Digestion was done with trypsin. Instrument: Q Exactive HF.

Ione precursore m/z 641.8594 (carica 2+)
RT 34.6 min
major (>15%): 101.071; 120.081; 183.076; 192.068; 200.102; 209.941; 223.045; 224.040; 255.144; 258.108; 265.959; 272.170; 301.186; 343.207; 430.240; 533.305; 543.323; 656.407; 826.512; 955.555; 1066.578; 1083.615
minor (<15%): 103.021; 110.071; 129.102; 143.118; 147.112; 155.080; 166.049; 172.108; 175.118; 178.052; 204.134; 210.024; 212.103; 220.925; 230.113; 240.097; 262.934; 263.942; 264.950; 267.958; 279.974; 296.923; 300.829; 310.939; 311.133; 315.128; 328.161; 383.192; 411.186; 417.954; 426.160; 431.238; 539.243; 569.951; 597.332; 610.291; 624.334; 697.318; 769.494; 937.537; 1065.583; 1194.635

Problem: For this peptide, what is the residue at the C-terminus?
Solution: Arginine, i.e. R.

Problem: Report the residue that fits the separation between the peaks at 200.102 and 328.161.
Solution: The residue mass of glutamine (Q) is 128.059, which matches the gap of 128.059.

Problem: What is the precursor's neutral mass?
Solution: 1281.704 Da, which is the difference m/z − 1.00728 multiplied by 2.

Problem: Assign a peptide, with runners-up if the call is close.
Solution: AQQEGILLSAPR (confidence 0.99)

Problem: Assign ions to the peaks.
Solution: {"175.12": "y1", "272.17": "y2", "343.21": "y3", "430.24": "y4", "543.32": "y5", "656.41": "y6", "769.49": "y7", "826.51": "y8", "955.56": "y9", "1083.62": "y10", "200.10": "b2", "328.16": "b3", "255.14": "y2-NH3", "937.54": "y9-H2O", "1066.58": "y10-NH3", "533.31": "y10-H2O++", "1194.64": "y11-NH3", "597.33": "y11-H2O++", "183.08": "b2-NH3", "311.13": "b3-NH3", "172.11": "a2", "230.11": "int. QE-CO", "240.10": "int. QE-H2O", "258.11": "int. QE", "315.13": "int. QEG", "101.07": "immonium Q"}

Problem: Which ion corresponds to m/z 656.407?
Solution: m/z 656.407: y6, the last 6 residues (LLSAPR), charge 1+.

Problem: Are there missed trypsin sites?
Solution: Missed cleavages: none.